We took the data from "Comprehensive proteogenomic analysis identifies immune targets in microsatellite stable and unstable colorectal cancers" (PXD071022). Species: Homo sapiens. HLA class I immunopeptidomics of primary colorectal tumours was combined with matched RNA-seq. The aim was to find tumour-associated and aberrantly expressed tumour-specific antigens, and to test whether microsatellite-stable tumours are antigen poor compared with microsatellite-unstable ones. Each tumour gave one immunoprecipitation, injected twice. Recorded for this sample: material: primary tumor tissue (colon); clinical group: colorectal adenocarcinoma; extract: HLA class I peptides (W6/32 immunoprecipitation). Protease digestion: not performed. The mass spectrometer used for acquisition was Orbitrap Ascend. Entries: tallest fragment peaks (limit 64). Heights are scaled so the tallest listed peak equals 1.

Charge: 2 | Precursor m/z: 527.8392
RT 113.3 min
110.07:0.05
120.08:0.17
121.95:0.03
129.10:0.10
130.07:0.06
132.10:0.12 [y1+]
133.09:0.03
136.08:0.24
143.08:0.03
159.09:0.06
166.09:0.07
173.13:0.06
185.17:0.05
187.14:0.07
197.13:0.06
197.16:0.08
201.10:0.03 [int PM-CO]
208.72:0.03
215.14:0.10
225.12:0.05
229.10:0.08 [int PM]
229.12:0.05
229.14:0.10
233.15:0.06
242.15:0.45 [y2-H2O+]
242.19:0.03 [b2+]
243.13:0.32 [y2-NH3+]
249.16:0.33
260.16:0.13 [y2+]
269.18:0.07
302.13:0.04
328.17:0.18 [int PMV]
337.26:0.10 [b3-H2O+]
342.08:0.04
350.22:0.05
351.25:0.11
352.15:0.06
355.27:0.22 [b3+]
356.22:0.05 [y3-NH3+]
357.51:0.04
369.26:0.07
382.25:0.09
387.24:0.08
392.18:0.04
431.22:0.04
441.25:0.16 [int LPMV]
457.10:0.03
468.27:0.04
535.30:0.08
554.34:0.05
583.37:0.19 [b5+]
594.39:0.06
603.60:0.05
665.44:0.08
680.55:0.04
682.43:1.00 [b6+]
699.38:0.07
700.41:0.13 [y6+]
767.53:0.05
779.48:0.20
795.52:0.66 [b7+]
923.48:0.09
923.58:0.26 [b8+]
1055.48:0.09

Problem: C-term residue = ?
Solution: Leucine or isoleucine [L/I].

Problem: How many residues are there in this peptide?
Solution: Number of residues: 9.

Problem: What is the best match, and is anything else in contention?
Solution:
#1 KLLPMVIQL, 0.99

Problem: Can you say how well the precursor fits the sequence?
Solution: Referenced to the computed m/z of 527.8383, the error is +1.7 ppm.

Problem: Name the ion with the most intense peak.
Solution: Identity of m/z 682.43: b6+ - the first 6 residues (KLLPMV), charge 1+.

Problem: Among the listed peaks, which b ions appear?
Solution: b2, b3, b5, b6, b7 and b8.

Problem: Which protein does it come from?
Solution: Polyunsaturated fatty acid lipoxygenase ALOX15 (ALOX15, P16050), residues 310 to 318.